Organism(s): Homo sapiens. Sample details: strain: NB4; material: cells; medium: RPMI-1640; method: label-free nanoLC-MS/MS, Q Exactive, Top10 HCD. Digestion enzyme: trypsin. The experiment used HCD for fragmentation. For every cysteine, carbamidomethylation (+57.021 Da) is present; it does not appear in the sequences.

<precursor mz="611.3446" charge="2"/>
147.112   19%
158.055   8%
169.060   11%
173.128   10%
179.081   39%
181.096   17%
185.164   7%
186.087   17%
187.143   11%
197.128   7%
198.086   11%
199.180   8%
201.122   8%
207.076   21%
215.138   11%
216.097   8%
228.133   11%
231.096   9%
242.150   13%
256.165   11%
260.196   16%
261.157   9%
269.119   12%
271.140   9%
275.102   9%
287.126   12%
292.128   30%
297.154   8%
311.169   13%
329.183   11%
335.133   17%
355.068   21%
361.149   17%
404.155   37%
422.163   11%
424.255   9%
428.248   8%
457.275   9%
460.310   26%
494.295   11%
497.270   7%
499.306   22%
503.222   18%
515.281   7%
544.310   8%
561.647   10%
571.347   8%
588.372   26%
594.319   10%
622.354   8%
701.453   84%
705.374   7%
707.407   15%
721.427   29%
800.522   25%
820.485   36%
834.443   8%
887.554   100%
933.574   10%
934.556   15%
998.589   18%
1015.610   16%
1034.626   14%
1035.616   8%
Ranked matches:
* (carb)-YQSVLQSIIK (prob. 99%)
Formula: C55H92N14O17; Error: -1.5 ppm; Protein match: Abnormal spindle-like microcephaly-associated protein (ASPM, Q8IZT6); Location: 1844-1853; Observed mass: 1220.675 Da; Order not fixed by the main ion series: S7-I8
Assignments: 147.112 (y1), 260.196 (y2), 460.310 (y4), 588.372 (y5), 701.453 (y6), 800.522 (y7), 887.554 (y8), 1015.610 (y9), 207.076 (b1), 335.133 (b2), 422.163 (b3), 571.347 (y5-NH3), 998.589 (y9-NH3), 499.306 (y9-H2O^2), 404.155 (b3-H2O), 503.222 (b4-H2O), 179.081 (a1), 173.128 (int SI-CO), 198.086 (int QS-H2O), 201.122 (int SI), 216.097 (int QS), 242.150 (int LQ), 311.169 (int LQS-H2O), 329.183 (int LQS), 428.248 (int QSVL)